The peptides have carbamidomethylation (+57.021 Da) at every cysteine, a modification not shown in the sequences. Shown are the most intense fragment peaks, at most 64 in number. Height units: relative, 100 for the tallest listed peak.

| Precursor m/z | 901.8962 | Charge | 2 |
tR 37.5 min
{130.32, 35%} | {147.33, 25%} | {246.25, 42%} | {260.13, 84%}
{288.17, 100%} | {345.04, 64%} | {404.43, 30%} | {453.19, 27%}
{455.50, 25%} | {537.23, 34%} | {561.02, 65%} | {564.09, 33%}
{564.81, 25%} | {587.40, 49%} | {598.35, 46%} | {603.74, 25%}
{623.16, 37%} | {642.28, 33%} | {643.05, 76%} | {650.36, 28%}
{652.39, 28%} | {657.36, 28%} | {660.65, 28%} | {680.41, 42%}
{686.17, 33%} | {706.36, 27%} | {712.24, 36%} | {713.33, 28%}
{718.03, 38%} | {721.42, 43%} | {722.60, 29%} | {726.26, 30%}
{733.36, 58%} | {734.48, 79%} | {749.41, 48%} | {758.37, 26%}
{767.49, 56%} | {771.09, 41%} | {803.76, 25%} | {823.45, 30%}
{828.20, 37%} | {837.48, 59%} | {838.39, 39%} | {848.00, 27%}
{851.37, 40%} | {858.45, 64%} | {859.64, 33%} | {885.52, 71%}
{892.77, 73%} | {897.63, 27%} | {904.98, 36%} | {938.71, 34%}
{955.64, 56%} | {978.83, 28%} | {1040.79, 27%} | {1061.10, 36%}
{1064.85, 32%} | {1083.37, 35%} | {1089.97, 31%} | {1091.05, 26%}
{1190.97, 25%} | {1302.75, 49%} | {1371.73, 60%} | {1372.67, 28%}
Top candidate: TWGSPTMSPHCADEVK
Match probability: 99%
Chemical formula: C76H115N21O26S2; Error: +0.8 ppm; Share of listed intensity explained: 31%; Cleavages seen: 11 of 15; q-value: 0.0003
What each peak is: 147.33 is y1 +K; 246.25 is y2 +V; 721.42 is y6; 858.45 is y7 +H; 955.64 is y8 +P; 587.40 is y10++ +MS; 1371.73 is y12 +PT; 758.37 is y14++ +GS; 851.37 is y15++ +W; 288.17 is b2 +TW; 345.04 is b3 +G; 657.36 is b12++; 260.13 is a2; 892.77 is p-H2O++; 859.64 is y7 13C; 1372.67 is y12 13C

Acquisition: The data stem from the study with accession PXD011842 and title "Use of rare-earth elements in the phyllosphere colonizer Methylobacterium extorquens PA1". The sample was taken from Methylorubrum extorquens PA1. Recorded for this sample: strain: PA1; material: bacterial cells. Protein digestion was performed with trypsin. The instrument was Orbitrap Fusion, and the fragmentation method was HCD. MS2 resolution: low (0.5 m/z tolerance).